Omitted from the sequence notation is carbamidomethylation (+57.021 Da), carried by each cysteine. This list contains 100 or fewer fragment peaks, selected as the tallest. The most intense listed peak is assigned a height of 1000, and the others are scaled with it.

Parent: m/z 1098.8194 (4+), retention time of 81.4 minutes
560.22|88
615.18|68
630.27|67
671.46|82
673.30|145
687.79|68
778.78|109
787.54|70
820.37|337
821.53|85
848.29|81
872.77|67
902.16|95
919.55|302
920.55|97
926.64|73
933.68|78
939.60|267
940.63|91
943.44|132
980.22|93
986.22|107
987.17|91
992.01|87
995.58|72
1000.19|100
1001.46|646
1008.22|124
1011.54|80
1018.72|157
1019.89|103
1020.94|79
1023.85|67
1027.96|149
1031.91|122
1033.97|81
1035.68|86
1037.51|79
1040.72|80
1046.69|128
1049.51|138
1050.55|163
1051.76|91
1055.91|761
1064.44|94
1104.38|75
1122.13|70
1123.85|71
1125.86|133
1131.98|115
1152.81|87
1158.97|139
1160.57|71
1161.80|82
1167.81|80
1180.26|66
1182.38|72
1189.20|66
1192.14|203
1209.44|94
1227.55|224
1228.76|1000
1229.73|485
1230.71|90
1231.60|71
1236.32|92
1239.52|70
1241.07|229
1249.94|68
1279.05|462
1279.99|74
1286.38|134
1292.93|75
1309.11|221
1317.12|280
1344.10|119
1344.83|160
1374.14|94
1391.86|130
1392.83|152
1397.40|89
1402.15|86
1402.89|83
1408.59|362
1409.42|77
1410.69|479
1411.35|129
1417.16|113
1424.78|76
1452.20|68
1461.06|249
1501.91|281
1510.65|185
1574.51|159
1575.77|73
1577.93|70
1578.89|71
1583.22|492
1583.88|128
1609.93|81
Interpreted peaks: y5 at 560.22, y11(2+) at 615.18, y6 at 673.30, b14(2+) at 787.54, y7 at 820.37, y7+i at 821.53, y8 at 919.55, y8+i at 920.55, b8-18 at 943.44, y9 at 1018.72, y9+i at 1019.89, b19(2+) at 1035.68, b27(3+) at 1055.91, b29(3+) at 1125.86, y11 at 1228.76, y11+i at 1229.73, b23(2+) at 1309.11, b24(2+) at 1344.10, y12 at 1391.86, b25(2+) at 1408.59, y24(2+) at 1410.69, y25(2+) at 1461.06, y26(2+) at 1510.65, y13 at 1577.93, y13+i at 1578.89, b27(2+) at 1583.22
Top hit: (-17.03)-QIIDQDKHALLDVTPNAVDRLNYAQWYPIVVFLNPDSK (very likely)
Modified residues: cyclisation to pyroglutamate on the N-terminus
Formula: C202H307N51O59
Cleavages seen: 14 of 37
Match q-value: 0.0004

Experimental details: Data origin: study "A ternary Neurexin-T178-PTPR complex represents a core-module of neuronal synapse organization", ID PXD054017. Species listed for the study: Mus musculus and Rattus norvegicus. Experimental condition: material: brain membrane fraction; treatment: affinity purification with anti-RTN4R; method: Orbitrap Elite, CID top10. Proteolytic enzyme: trypsin. Low-resolution MS/MS; allow 0.5 m/z on fragment masses.